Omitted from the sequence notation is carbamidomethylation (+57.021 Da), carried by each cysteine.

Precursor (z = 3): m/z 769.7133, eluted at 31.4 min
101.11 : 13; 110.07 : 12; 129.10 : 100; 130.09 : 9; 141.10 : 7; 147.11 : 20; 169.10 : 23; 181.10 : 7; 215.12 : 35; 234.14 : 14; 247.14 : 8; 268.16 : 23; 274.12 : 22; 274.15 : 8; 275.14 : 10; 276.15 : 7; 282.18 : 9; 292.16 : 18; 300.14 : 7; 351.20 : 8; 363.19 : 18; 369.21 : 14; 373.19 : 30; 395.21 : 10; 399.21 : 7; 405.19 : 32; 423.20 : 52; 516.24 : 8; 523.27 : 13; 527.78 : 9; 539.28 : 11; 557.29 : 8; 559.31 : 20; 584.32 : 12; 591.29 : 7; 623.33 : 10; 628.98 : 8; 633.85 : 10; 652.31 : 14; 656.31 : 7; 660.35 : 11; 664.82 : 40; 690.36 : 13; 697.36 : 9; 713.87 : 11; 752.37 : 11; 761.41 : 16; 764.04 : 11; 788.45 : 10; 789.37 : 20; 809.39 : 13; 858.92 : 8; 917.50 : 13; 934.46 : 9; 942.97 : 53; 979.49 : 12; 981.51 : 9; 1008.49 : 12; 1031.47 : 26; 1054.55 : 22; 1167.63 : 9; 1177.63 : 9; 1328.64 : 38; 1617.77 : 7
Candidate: KYMPAVTSTPTVNQHETSTSK
Chance of being right: 99%
Chemical formula: C98H159N27O35S | Share of listed intensity explained: 66% | Backbone bonds with an ion: 11 of 20 | Organism: Homo sapiens
Ions assigned:
147.11: y1+
234.14: y2+
523.27: y5+
652.31: y6+
789.37: y7+
1031.47: y9+
516.24: y9++
1328.64: y12+
664.82: y12++
1617.77: y15+
809.39: y15++
858.92: y16++
942.97: y18++
628.98: y18+++
1008.49: y19++
292.16: b2+
423.20: b3+
591.29: b5+
690.36: b6+
979.49: b9+
129.10: y1-H2O+
130.09: y1-NH3+
656.31: y12-NH3++
274.15: b2-H2O+
275.14: b2-NH3+
405.19: b3-H2O+
101.11: a1+
395.21: a3+
764.04: parent-NH3+++
141.10: int(PA-CO)
169.10: int(PA)
268.16: int(PAV)
300.14: int(MPA)
369.21: int(PAVT)
399.21: int(MPAV)
557.29: int(PAVTST)
110.07: immonium H

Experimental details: Origin (species): Homo sapiens. Conditions of this sample: method: strong cation exchange fractionation; extract: strong cation exchange peptide fraction; fraction: SCX fraction X. Digestion was done with trypsin. Precursor fragmentation: HCD.